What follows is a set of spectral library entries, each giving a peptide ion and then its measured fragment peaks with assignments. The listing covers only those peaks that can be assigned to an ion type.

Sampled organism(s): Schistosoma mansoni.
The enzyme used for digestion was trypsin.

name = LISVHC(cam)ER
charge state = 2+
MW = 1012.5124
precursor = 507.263
idx	Peak m/z	Rel. Int.	annotation
1	72.08	5	imm. V
2	86.10	100	imm. L/I
3	110.07	18	imm. H
4	112.09	2	imm. R-NH3
5	158.09	2	y1-NH3
6	159.11	11	internal-SV-CO
7	173.13	1	internal-IS-CO
8	175.12	14	y1
9	187.11	5	internal-SV
10	199.18	45	a2
11	201.12	3	internal-IS
12	227.17	10	b2
13	237.13	1	internal-VH
14	290.08	2	internal-C(cam)E
15	296.20	6	b3-H2O
16	298.10	6	internal-HC(cam)
17	304.16	4	y2
18	306.16	4	internal-SVH-H2O
19	314.21	3	b3
20	324.17	7	internal-SVH
21	409.13	1	internal-HC(cam)E-H2O
22	427.14	2	internal-HC(cam)E
23	447.17	4	y3-NH3
24	464.19	16	y3
25	484.20	2	internal-SVHC(cam)
26	584.22	6	y4-NH3
27	601.25	65	y4
28	700.32	14	y5
29	770.33	3	y6-NH3
30	787.35	71	y6
31	900.43	6	y7
Certainty: confident

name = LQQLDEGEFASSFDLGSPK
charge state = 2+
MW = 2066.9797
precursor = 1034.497
idx	Peak m/z	Rel. Int.	annotation
1	147.11	12	y1
2	214.15	15	a2
3	217.08	3	internal-DE-CO
4	224.14	3	b2-H2O
5	225.12	26	b2-NH3
6	226.16	14	y2-H2O
7	229.12	4	internal-LD
8	242.15	100	b2
9	244.17	47	y2
10	245.08	14	internal-DE
11	257.12	21	internal-QQ
12	302.10	4	internal-DEG
13	313.19	3	y3-H2O
14	331.20	17	y3
15	334.14	3	internal-GEF
16	352.20	4	b3-H2O
17	353.18	21	b3-NH3
18	357.18	15	internal-QLD
19	370.21	67	b3
20	388.22	14	y4
21	437.17	6	internal-SSFD
22	483.29	14	b4
23	485.24	3	internal-QQLD
24	501.30	59	y5
25	598.32	8	b5
26	616.33	30	y6
27	763.40	13	y7
28	850.44	37	y8
29	937.47	73	y9
30	1008.50	72	y10
31	1137.56	6	y11-H2O
32	1155.57	92	y11
33	1284.61	23	y12
34	1323.62	9	y13-H2O
35	1341.63	87	y13
36	1453.66	6	y14-NH3
37	1585.70	87	y15
38	1698.79	50	y16
39	1826.85	7	y17
Certainty: confident